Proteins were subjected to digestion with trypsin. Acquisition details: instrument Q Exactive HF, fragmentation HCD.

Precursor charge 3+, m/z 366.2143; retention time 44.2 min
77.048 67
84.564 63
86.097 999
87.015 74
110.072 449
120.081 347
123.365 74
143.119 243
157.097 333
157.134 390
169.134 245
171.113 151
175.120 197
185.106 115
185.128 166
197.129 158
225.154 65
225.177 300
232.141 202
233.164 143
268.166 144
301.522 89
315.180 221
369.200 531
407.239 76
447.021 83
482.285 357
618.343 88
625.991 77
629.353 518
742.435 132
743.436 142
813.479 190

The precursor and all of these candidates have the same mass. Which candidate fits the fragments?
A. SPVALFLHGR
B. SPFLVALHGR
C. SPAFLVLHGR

Result: A, SPVALFLHGR. The b and y ions that match come to 10 for A, 5 for B and 5 for C.

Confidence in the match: 99%
Peaks accounted for:
86.097,imm. L/I
369.200,y3
629.353,y5
110.072,imm. H
157.134,internal AL-28
482.285,y4
120.081,imm. F
157.097,a2
169.134,internal PV-28
143.119,internal VA-28
315.180,y5(2+)
232.141,y2
175.120,y1
813.479,y7
185.128,internal AL
197.129,internal PV
171.113,internal VA
268.166,internal PVA
742.435,y6
185.106,y3(2+)
407.239,y7(2+)